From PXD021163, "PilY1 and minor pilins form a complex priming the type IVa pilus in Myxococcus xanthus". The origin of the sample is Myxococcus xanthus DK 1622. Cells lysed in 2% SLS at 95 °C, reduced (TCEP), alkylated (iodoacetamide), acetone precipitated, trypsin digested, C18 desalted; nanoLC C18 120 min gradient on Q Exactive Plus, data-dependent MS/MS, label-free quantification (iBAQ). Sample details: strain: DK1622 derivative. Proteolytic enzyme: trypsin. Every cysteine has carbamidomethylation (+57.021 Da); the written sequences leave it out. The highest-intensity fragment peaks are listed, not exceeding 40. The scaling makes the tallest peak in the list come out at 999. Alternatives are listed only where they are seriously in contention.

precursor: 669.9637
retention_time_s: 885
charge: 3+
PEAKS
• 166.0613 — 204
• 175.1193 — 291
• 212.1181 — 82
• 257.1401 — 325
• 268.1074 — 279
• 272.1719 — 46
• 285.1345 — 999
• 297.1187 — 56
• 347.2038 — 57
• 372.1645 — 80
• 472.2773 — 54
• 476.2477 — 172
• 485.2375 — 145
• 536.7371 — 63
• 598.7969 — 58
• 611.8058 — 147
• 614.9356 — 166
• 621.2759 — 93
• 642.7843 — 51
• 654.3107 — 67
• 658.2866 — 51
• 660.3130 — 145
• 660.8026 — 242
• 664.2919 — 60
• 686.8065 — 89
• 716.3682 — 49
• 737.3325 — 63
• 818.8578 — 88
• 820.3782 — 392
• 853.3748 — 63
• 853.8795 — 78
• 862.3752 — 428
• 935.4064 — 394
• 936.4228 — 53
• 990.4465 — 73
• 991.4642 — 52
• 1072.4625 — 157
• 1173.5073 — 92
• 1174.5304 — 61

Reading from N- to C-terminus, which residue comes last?
Arginine (R).

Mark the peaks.
175.1193 (y1), 347.2038 (y3), 476.2477 (y4), 820.3782 (y7), 935.4064 (y8), 1072.4625 (y9), 536.7371 (y9++), 1173.5073 (y10), 686.8065 (y12++), 737.3325 (y13++), 818.8578 (y14++), 862.3752 (y15++), 285.1345 (b2), 372.1645 (b3), 936.4228 (b8), 642.7843 (y11-NH3++), 853.3748 (y15-H2O++), 257.1401 (a2), 664.2919 (precursor-NH3+++), 853.8795 (y15-H2O++ isotope)

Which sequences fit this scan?
FHSYTAQTHDTQDEATR
Confidence in the match: very strong